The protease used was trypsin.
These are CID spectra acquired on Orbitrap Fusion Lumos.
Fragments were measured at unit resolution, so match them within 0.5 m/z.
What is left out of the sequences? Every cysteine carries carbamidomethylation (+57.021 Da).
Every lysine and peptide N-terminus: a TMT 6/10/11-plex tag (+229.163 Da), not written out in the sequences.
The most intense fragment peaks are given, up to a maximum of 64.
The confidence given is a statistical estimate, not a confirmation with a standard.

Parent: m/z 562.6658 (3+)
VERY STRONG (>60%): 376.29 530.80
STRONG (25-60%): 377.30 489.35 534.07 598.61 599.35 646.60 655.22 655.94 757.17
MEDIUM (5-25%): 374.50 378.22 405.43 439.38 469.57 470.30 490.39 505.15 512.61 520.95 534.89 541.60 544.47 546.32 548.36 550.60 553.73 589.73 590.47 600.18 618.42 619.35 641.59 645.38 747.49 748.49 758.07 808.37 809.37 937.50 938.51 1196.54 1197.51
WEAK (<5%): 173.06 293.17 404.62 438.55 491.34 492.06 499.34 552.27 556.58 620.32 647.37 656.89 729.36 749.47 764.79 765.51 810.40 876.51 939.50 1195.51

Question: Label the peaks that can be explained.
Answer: 376.29 (y1), 655.94 (b7(2+)), 598.61 (b6(2+)), 377.30 (y1 iso1), 550.60 (y7(2+)), 748.49 (y4), 374.50 (y4(2+)), 938.51 (b4), 541.60 (y7-H2O(2+)), 1196.54 (b6), 439.38 (y5-H2O(2+)), 939.50 (b4 iso1), 749.47 (y4 iso1)

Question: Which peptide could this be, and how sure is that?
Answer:
#1 KFGFEENK, 95%

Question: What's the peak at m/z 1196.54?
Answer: m/z 1196.54 is assigned as b6, that is, the first 6 residues (KFGFEE), charge 1+.

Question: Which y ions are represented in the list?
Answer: y1, y4 and y7.

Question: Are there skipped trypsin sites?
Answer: It contains 1, located after K1.